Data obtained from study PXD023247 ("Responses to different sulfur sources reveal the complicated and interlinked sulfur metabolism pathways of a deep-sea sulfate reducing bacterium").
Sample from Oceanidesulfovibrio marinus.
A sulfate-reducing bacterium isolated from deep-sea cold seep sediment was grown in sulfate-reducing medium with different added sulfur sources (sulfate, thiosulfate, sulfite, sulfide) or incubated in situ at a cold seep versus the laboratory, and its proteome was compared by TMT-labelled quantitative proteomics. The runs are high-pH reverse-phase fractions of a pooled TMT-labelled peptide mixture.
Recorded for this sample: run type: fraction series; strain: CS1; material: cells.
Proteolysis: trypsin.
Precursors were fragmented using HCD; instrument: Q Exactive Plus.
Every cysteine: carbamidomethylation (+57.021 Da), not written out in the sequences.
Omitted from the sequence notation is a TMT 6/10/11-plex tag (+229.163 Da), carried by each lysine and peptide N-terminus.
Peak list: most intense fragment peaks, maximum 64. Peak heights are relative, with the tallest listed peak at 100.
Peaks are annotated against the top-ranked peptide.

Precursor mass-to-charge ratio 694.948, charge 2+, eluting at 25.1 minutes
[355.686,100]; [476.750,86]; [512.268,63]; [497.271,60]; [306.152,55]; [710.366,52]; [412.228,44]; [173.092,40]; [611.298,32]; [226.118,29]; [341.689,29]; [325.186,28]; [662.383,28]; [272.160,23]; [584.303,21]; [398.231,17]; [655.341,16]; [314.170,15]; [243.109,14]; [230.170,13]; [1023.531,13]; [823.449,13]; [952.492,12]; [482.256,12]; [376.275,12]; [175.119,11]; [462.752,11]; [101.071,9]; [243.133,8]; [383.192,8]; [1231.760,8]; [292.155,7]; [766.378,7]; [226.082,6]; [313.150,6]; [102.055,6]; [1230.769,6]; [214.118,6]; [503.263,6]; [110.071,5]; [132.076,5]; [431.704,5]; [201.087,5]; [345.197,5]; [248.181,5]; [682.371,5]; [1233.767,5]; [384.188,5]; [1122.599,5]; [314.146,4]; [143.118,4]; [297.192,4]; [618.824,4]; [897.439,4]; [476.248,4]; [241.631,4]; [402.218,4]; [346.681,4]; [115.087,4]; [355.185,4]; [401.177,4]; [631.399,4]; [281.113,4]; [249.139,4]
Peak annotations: none made
Top candidate: not identified
Observed mass: 1387.881 Da